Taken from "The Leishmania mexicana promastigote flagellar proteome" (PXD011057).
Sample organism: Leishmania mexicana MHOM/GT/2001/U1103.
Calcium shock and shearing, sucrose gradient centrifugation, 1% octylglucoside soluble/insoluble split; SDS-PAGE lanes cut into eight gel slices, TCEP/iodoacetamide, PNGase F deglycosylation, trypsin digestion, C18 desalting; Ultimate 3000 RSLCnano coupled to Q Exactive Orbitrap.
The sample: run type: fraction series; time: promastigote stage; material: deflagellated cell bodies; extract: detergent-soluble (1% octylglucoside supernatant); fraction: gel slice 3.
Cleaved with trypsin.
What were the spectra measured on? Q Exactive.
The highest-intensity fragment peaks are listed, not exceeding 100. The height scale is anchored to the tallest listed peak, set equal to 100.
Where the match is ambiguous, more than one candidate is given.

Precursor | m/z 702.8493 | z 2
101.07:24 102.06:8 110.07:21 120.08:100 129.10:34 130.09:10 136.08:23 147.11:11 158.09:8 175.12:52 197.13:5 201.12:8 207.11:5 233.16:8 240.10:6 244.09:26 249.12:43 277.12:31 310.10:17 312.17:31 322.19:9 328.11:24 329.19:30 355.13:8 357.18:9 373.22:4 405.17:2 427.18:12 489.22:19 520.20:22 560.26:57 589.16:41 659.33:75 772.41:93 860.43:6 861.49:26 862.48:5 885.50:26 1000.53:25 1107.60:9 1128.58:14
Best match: FEQDILVAC(+57.02)PGR
Probability: 99%
Modified residues: carbamidomethylation on C9
Formula: C61H97N17O19S
Monoisotopic mass: 1403.6867 Da
Precursor error: -1.9 ppm
Explained intensity: 70%
Measured neutral mass: 1403.684 Da
Annotation:
- y(1), 175.12
- y(3), 329.19
- y(4), 489.22
- y(5), 560.26
- y(6), 659.33
- y(7), 772.41
- y(8), 885.50
- y(9), 1000.53
- y(10), 1128.58
- b(2), 277.12
- b(3), 405.17
- b(4), 520.20
- y(1)-NH3, 158.09
- y(3)-NH3, 312.17
- a(2), 249.12
- int. QD, 244.09
- int. QDI, 357.18
- immonium Q, 101.07
- immonium E, 102.06
- immonium F, 120.08